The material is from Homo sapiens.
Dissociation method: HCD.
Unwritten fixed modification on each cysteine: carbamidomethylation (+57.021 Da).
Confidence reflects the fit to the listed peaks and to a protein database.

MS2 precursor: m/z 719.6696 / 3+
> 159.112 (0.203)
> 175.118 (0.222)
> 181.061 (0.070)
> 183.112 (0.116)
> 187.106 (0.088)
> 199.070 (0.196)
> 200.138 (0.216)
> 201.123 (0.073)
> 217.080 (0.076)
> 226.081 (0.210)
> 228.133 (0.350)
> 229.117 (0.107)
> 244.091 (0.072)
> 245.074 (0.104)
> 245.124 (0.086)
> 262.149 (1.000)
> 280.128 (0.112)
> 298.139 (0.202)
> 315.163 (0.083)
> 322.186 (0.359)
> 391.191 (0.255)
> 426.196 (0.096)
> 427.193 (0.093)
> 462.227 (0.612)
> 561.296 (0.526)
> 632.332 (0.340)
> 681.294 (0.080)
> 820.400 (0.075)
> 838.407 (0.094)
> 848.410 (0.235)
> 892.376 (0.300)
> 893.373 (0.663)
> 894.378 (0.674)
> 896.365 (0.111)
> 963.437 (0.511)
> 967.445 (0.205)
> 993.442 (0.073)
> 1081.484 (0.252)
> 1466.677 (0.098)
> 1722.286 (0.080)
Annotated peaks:
  175.118 y1
  262.149 y2
  391.191 y3
  462.227 y4
  561.296 y5
  632.332 y6
  848.410 y8
  963.437 y9
  187.106 b2
  315.163 b3
  838.407 b8
  967.445 b9
  1081.484 b10
  245.124 y2-NH3
  298.139 b3-NH3
  820.400 b8-H2O
  159.112 a2
  183.112 internal-SL-H2O
  199.070 internal-ES-H2O
  200.138 internal-VQ-CO
  201.123 internal-SL
  217.080 internal-ES
  226.081 internal-EN-H2O
  228.133 internal-VQ
  229.117 internal-ID
  244.091 internal-EN
  245.074 internal-DE
Sequence: SVQHADSLENIDESAVAESR (confidence 99%)
Modified residues: none
Elemental formula: C87H141N27O37
Error: -5.2 ppm
Explained intensity: 70%
Bonds covered: 13 of 19
Order taken from the database: S1-V2, H4-L8, E13-S14